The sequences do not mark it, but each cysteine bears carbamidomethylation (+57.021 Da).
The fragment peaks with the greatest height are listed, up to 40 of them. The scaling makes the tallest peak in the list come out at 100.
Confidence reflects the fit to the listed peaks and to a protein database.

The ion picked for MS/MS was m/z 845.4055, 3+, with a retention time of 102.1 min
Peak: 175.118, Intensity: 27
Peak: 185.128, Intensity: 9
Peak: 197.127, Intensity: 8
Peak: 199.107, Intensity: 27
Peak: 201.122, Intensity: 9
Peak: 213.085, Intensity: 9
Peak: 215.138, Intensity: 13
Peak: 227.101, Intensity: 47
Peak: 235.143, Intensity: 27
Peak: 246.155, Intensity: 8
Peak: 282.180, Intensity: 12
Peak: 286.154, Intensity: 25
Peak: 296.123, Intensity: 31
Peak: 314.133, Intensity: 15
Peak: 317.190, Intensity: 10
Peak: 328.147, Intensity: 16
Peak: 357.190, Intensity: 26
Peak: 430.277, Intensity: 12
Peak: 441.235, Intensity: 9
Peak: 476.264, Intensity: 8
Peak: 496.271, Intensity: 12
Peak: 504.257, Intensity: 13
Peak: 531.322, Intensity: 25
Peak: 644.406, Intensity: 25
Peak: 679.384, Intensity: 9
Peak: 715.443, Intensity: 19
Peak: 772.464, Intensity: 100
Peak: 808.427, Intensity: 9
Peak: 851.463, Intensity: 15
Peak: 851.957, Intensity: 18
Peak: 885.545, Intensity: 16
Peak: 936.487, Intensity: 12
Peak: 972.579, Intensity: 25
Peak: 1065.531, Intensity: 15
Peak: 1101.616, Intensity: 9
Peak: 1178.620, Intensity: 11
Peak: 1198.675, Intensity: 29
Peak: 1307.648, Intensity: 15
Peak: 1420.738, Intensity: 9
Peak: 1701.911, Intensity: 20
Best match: VWAFVGDGEMDEPESLGALTLAAR (confident)
PTMs: none
Chemical formula: C112H172N28O37S
Theoretical neutral mass: 2533.2159 Da
Mass error: -8.4 ppm
Backbone bonds with an ion: 15 of 23
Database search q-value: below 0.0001
From protein: Pyruvate dehydrogenase E1 component (pdhA, A0A0K2GIK6)
Protein's organism: Nitrospira moscoviensis
Measured neutral mass: 2533.195 Da
Fragment matches: 175.118 y1, 246.155 y2, 317.190 y3, 430.277 y4, 531.322 y5, 644.406 y6, 715.443 y7, 772.464 y8, 885.545 y9, 972.579 y10, 1101.616 y11, 1198.675 y12, 286.154 b2, 357.190 b3, 504.257 b4, 476.264 a4, 185.128 internal AL, 197.127 internal LT-18, 199.107 internal EP-28, 201.122 internal SL, 215.138 internal LT, 227.101 internal EP, 296.123 internal PES-18, 314.133 internal PES

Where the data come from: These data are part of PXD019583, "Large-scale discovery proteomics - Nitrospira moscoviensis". Sample source (organism): Nitrospira moscoviensis. Recorded for this sample: run type: fraction series; strain: M-1; genome: NZ_CP011801.1; material: cells; medium: NOB mineral salts medium with nitrite; setting: membrane bioreactor, steady state; extract: soluble protein fraction, high pH reversed-phase fractionated; fraction: high pH fraction 6. Digest: trypsin. Note that the instrument was Q Exactive.